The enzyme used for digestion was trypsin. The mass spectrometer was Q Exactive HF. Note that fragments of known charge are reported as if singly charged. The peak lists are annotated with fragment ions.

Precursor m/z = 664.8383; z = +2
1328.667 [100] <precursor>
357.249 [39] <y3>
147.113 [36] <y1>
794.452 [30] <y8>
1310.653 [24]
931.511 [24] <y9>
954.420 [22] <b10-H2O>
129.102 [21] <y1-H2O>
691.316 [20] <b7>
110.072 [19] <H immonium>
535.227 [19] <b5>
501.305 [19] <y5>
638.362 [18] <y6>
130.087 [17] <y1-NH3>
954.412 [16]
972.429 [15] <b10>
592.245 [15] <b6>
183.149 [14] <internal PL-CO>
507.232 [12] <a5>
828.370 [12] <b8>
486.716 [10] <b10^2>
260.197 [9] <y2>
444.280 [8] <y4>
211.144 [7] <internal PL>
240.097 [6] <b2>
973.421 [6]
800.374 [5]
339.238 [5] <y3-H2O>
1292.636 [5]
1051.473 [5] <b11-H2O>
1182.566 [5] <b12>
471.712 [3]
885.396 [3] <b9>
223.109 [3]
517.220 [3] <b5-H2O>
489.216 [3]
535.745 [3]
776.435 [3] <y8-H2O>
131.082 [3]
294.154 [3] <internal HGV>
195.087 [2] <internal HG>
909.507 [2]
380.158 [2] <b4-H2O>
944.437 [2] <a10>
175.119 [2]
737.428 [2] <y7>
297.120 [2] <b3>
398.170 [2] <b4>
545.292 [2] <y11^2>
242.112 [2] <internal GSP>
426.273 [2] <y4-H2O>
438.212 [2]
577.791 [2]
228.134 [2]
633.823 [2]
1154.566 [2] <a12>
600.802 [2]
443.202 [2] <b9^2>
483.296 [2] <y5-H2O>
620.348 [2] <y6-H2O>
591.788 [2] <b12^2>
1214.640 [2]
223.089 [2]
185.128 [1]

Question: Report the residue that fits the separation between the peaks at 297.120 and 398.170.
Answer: Delta = 101.050; match: threonine (T) (residue mass 101.048).

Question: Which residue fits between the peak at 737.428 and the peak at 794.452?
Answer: The match is glycine (G): gap 57.024, residue mass 57.021.

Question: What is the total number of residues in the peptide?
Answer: It contains 13 residues.

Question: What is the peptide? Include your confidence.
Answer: [-17.0265]-QQGTHGVHGSPLK
Reliability: 0.99
Also possible: none

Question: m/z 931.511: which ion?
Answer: m/z 931.511 represents y9, namely the last 9 residues (HGVHGSPLK), charge 1+.